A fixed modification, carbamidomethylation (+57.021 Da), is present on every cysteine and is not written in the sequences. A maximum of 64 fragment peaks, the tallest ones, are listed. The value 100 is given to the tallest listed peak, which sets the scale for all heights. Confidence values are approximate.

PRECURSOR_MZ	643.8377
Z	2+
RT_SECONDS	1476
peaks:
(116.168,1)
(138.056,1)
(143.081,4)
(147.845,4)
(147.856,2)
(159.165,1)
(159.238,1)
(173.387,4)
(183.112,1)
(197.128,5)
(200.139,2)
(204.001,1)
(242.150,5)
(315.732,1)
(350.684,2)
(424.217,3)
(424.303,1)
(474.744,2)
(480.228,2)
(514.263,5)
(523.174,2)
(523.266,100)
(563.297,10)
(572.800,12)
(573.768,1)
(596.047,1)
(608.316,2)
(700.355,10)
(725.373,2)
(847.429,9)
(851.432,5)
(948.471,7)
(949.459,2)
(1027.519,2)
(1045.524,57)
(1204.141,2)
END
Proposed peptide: AAVPTFHGTVMR (confidence 0.99)
PTMs: none
Formula: C57H91N17O15S
Mass error: +0.6 ppm
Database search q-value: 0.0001
Protein match: Leucine-binding protein domain-containing protein (FEAC_01550, A0A0D8FY18)
Measured neutral mass: 1285.661 Da
Residues the ladder does not order: G8-R12
What each peak is: 143.081 -> b2+, 197.128 -> internal-VP, 242.150 -> b3+, 350.684 -> y6++, 424.217 -> y7++, 474.744 -> y8++, 514.263 -> y9-H2O++, 523.266 -> y9++, 563.297 -> y5+, 572.800 -> y10++, 608.316 -> y11++, 700.355 -> y6+, 847.429 -> y7+, 948.471 -> y8+, 1027.519 -> y9-H2O+, 1045.524 -> y9+

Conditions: The sample was prepared from Ferrimicrobium acidiphilum DSM 19497. The sample: run type: fraction series; strain: DSM 19497; material: cells; fraction: basic reverse phase fraction 10. The digesting enzyme was trypsin. How were the spectra acquired? On Orbitrap Fusion, using HCD.